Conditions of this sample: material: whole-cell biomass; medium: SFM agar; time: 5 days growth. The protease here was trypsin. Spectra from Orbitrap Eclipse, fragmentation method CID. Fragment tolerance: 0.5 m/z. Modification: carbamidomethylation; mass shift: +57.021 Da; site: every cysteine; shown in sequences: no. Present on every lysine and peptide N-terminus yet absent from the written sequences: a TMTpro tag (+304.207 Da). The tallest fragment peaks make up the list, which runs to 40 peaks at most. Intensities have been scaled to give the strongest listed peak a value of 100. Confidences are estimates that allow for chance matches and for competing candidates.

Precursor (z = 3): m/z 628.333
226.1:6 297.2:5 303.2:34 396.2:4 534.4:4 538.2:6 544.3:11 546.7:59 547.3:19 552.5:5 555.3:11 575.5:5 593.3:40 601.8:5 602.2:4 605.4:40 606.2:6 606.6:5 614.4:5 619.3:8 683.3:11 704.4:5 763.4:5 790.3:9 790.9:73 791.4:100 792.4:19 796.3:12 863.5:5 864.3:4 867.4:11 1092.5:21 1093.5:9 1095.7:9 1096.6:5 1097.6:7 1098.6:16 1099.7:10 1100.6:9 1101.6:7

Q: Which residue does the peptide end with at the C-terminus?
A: R (arginine).

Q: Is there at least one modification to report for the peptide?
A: No.

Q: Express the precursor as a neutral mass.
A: The neutral mass is 1881.977 Da, from (m/z − 1.00728) × 3.

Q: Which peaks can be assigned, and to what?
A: 303.2 -> y2; 396.2 -> b5^2; 534.4 -> b3; 544.3 -> b8^2; 546.7 -> y9^2; 555.3 -> y4; 605.4 -> b4; 606.2 -> b4 M+1; 683.3 -> y5; 763.4 -> a5; 790.9 -> b12^2; 791.4 -> b5; 792.4 -> b5 M+1; 796.3 -> y6; 867.4 -> y7; 1092.5 -> y9; 1093.5 -> y9 M+1

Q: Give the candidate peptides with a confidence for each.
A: TGAAWPQALQHDQR (0.99)